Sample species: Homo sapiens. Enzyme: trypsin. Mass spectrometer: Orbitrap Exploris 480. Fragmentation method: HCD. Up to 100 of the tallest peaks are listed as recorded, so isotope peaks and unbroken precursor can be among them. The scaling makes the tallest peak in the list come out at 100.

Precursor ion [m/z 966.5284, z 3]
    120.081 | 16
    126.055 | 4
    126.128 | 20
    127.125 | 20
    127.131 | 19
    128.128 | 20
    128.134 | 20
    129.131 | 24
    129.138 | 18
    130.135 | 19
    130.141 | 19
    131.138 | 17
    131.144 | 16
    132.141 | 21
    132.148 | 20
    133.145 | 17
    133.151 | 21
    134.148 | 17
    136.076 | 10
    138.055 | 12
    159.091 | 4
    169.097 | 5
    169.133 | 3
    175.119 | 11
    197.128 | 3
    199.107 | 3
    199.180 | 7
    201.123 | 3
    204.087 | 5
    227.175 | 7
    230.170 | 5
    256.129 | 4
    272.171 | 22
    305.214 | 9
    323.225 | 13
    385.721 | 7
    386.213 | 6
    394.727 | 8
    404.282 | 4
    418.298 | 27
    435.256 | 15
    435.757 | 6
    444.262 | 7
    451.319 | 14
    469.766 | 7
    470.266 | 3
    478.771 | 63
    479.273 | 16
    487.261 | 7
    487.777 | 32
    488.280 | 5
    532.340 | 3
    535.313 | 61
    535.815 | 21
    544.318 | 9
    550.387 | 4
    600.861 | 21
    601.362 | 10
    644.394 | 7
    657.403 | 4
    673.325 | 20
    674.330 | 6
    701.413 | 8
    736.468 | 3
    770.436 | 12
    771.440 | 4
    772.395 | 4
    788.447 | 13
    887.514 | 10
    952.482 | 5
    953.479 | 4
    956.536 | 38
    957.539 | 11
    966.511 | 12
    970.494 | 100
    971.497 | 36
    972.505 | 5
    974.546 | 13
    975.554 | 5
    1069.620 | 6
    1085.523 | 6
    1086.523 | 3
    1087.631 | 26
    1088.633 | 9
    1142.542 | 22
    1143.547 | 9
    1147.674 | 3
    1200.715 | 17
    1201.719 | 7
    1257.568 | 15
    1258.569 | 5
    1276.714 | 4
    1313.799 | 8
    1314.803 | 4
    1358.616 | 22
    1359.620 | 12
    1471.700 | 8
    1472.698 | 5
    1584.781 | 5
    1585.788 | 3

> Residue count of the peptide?
The peptide has 25 residues.

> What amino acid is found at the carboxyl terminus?
It is arginine (R).

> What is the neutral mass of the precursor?
Multiplying (m/z − 1.00728) by 3 gives a neutral mass of 2896.563 Da.

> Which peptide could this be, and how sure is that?
* [TMTpro]-LPEGSVSLIILLTDGDPTVGETNPR	0.99

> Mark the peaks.
175.119 [y1], 272.171 [y2], 386.213 [y3], 487.261 [y4], 673.325 [y6], 772.395 [y7], 970.494 [y9], 1085.523 [y10], 1142.542 [y11], 1257.568 [y12], 1358.616 [y13], 1471.700 [y14], 1584.781 [y15], 418.298 [b1], 644.394 [b3], 701.413 [b4], 788.447 [b5], 887.514 [b6], 974.546 [b7], 1087.631 [b8], 1200.715 [b9], 1313.799 [b10], 952.482 [y9-H2O], 770.436 [b5-H2O], 956.536 [b7-H2O], 1069.620 [b8-H2O], 199.107 [int(PT)], 199.180 [int(LI-CO)], 201.123 [int(SL)], 227.175 [int(LI)], 305.214 [whole tag], 126.128 [reporter ion], 127.125 [reporter ion], 127.131 [reporter ion], 128.128 [reporter ion], 128.134 [reporter ion], 129.131 [reporter ion], 129.138 [reporter ion], 130.135 [reporter ion], 130.141 [reporter ion], 131.138 [reporter ion], 131.144 [reporter ion], 132.141 [reporter ion], 132.148 [reporter ion], 133.145 [reporter ion], 133.151 [reporter ion], 134.148 [reporter ion], 674.330 [y6 isotope], 771.440 [b5-H2O isotope], 953.479 [y9-H2O isotope], 957.539 [b7-H2O isotope], 971.497 [y9 isotope], 972.505 [y9 2nd isotope], 975.554 [b7 isotope], 1086.523 [y10 isotope], 1088.633 [b8 isotope], 1143.547 [y11 isotope], 1201.719 [b9 isotope], 1258.569 [y12 isotope], 1314.803 [b10 isotope], 1359.620 [y13 isotope], 1472.698 [y14 isotope], 1585.788 [y15 isotope]